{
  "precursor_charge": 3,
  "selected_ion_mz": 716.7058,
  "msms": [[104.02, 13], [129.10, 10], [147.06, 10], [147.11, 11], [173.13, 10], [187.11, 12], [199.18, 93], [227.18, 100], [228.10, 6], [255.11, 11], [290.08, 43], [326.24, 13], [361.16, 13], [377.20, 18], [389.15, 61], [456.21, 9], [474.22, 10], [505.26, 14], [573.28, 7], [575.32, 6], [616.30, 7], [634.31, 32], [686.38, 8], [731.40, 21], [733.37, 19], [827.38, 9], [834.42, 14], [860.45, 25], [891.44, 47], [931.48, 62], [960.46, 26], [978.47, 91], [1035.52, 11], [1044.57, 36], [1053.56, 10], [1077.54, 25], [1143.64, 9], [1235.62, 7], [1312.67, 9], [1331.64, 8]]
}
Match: ILVSSEGINGTVSGTVEQTEK [99%]
Formula: C90H154N24O36 | Mass error: -0.1 ppm | Share of listed intensity explained: 60% | Bonds covered: 13 of 20 | Protein: tRNA uridine(34) hydroxylase (trhO, O31457) | Position in protein: 39-59 | Species: Bacillus subtilis | Neutral mass: 2147.096 Da | Order not shown by the fragments: S4-G7, I8-N9, G10-T11, T19-E20
Peak labels:
- 129.10: y1-H2O
- 147.11: y1
- 187.11: VS internal
- 199.18: a2
- 227.18: b2
- 326.24: b3
- 377.20: y3
- 505.26: y4
- 616.30: y5-H2O
- 634.31: y5
- 686.38: b7
- 733.37: y6
- 834.42: y7
- 891.44: y8
- 960.46: y9-H2O
- 978.47: y9
- 1053.56: b11-H2O
- 1077.54: y10
- 1235.62: y12
- 1331.64: y13-H2O

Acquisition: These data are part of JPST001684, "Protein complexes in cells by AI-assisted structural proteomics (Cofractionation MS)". The biological material was derived from Bacillus subtilis subsp. subtilis str. 168. Experimental condition: strain: 168. Proteolysis: trypsin. Spectra were acquired on Q Exactive.